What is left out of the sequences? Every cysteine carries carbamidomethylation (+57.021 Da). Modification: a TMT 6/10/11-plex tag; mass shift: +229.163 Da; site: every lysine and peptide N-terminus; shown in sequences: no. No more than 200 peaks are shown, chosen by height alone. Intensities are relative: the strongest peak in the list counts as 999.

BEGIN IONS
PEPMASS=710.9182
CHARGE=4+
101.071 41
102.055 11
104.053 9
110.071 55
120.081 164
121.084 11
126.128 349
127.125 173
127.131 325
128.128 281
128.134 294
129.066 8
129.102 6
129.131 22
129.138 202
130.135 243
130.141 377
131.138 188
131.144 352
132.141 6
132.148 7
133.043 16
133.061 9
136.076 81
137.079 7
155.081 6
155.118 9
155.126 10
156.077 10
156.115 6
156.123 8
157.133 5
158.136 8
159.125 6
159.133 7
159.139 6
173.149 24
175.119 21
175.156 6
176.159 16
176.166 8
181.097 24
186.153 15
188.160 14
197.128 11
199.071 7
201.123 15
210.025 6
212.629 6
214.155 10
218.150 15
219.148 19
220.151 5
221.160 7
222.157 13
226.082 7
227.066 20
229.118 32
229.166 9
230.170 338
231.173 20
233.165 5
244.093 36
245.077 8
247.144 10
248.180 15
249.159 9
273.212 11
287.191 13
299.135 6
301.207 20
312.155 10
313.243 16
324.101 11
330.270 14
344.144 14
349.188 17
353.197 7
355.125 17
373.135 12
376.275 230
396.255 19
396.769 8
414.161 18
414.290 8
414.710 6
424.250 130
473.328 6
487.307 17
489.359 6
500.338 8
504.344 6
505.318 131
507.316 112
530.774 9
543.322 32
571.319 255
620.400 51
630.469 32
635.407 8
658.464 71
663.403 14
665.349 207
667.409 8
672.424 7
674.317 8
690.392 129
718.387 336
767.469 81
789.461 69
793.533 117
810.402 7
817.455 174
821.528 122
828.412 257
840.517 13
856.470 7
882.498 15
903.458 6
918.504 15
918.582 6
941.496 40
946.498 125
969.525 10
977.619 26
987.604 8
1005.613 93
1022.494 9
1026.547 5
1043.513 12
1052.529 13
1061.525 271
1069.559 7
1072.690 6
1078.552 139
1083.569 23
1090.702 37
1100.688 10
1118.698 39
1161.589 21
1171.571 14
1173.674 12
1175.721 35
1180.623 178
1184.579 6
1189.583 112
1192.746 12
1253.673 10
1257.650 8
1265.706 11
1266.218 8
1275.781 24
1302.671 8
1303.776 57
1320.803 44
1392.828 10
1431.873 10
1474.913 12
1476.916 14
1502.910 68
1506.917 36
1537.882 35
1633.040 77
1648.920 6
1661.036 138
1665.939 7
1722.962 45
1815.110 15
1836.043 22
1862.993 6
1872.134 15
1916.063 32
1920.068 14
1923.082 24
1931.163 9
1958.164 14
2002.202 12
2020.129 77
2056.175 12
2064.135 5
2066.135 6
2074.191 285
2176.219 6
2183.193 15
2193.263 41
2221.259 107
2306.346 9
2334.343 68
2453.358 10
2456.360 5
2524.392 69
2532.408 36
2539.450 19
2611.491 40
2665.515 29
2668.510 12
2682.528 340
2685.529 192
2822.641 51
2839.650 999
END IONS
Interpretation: AKYPSLGQKPGGSDFLMK, 0.99
Modifications: only the fixed ones
Formula: C119[13C]16H218N26[15N]4O33S
Calculated mass: 2839.6441 Da
Intensity explained: 52%
Backbone bonds with an ion: 17 of 17
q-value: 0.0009
Species: Homo sapiens
Peak labels: 101.071 = immonium Q | 104.053 = immonium M | 120.081 = immonium F | 121.084 = immonium F M+1 | 126.128 = reporter ion | 127.125 = reporter ion | 127.131 = reporter ion | 128.128 = reporter ion | 128.134 = reporter ion | 129.131 = reporter ion | 129.138 = reporter ion | 130.135 = reporter ion | 130.141 = reporter ion | 131.138 = reporter ion | 131.144 = reporter ion | 132.141 = reporter ion M+1 | 132.148 = reporter ion M+1 | 136.076 = immonium Y | 137.079 = immonium Y M+1 | 230.170 = cleaved tag | 231.173 = cleaved tag M+1 | 273.212 = a(1)+ | 299.135 = int(PGGS) | 301.207 = b(1)+ | 376.275 = y(1)+ | 414.161 = int(PGGSD) | 507.316 = y(2)+ | 620.400 = y(3)+ | 630.469 = a(2)+ | 658.464 = b(2)+ | 767.469 = y(4)+ | 793.533 = a(3)+ | 821.528 = b(3)+ | 840.517 = int(PSLGQK) | 882.498 = y(5)+ | 918.582 = b(4)+ | 969.525 = y(6)+ | 977.619 = a(5)+ | 987.604 = b(5)-H2O+ | 1005.613 = b(5)+ | 1026.547 = y(7)+ | 1083.569 = y(8)+ | 1090.702 = a(6)+ | 1100.688 = b(6)-H2O+ | 1118.698 = b(6)+ | 1175.721 = b(7)+ | 1180.623 = y(9)+ | 1275.781 = a(8)+ | 1303.776 = b(8)+ | 1537.882 = y(10)+ | 1633.040 = a(9)+ | 1648.920 = y(11)-NH3+ | 1661.036 = b(9)+ | 1665.939 = y(11)+ | 1722.962 = y(12)+ | 1815.110 = b(11)+ | 1836.043 = y(13)+ | 1872.134 = b(12)+ | 1923.082 = y(14)+ | 2020.129 = y(15)+ | 2056.175 = b(14)-H2O+ | 2074.191 = b(14)+ | 2183.193 = y(16)+ | 2193.263 = a(15)+ | 2221.259 = b(15)+ | 2306.346 = a(16)+ | 2334.343 = b(16)+

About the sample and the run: The biological material was derived from Homo sapiens. The sample: material: esophageal biopsy; multiplexed: Barrett's esophagus, paired adjacent normal and non-Barrett's control biopsies. Digestion enzyme: trypsin. Instrument of acquisition: Q Exactive HF-X. Peaks come from MaxQuant's processed lists, in which most multiply charged fragments are given as 1+.